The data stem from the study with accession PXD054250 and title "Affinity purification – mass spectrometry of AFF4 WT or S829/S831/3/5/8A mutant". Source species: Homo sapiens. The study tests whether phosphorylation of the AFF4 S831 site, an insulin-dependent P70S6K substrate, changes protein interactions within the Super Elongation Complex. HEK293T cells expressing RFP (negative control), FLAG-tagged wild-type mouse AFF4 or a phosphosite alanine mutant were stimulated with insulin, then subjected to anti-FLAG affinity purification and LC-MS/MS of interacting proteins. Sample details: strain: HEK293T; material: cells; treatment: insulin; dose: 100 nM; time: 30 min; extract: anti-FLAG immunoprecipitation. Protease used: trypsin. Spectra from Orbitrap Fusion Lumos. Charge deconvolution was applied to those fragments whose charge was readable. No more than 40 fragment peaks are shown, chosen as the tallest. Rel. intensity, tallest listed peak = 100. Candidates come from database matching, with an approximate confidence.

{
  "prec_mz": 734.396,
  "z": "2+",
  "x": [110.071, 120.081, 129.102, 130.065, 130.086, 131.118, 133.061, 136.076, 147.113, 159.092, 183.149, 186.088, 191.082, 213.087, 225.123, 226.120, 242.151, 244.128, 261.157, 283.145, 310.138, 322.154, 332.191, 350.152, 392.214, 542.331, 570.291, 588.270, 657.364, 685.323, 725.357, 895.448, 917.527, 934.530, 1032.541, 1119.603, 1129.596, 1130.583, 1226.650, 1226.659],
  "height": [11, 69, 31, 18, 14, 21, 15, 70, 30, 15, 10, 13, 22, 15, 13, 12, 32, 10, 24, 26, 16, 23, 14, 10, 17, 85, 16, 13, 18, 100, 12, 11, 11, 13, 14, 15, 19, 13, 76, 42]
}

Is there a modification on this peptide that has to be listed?
No.

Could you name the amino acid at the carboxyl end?
That is lysine (K).

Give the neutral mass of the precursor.
(m/z − 1.00728) × 2 = 1466.777 Da.

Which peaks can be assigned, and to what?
{"120.08": "imm. F", "129.10": "y1-H2O", "130.09": "y1-NH3", "147.11": "y1", "186.09": "internal-AN", "213.09": "internal-PD", "225.12": "b2-NH3", "226.12": "internal-QP", "242.15": "b2", "244.13": "y2-NH3", "261.16": "y2", "332.19": "y3", "542.33": "y5", "588.27": "internal-PDFID", "657.36": "y6", "685.32": "internal-PPDFID", "917.53": "y8", "1032.54": "y9", "1129.60": "y10", "1226.65": "y11"}

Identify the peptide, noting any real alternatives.
LQPPDFIDPLANK 0.99

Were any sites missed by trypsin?
No site was missed.

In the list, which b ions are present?
b2.

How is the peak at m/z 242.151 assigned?
That peak, m/z 242.151, is b2: the first 2 residues (LQ), charge 1+.